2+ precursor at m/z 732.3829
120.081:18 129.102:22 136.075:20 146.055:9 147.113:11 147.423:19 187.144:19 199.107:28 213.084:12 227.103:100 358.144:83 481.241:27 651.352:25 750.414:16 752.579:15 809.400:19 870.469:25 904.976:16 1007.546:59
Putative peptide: PEMVGSIVGIYNGK
Reliability: secure, 99%
Close rivals: nothing close
Formula: C65H106N16O20S | Theoretical neutral mass: 1462.7490 Da | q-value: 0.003 | Protein match: 40S ribosomal protein S15 (LOC118274406, Q962R4) | Protein's organism: Spodoptera frugiperda
Annotated peaks:
227.103  b_2
358.144  b_3
1007.546  y_10
199.107  a_2
481.241  y_4
651.352  y_6
129.102  y_1-H2O
136.075  Imm-Y
750.414  y_7
147.113  y_1

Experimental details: Species listed for the study: Spodoptera frugiperda and Trichoplusia ni. The sample: strain: High Five; material: cells; extract: tryptic peptides, high pH reversed-phase prefractionated; method: MaxQuant Andromeda peak list, HCD FTMS. The proteins had been digested by trypsin. Fragment m/z values are singly charged equivalents where a charge could be assigned, and as recorded otherwise.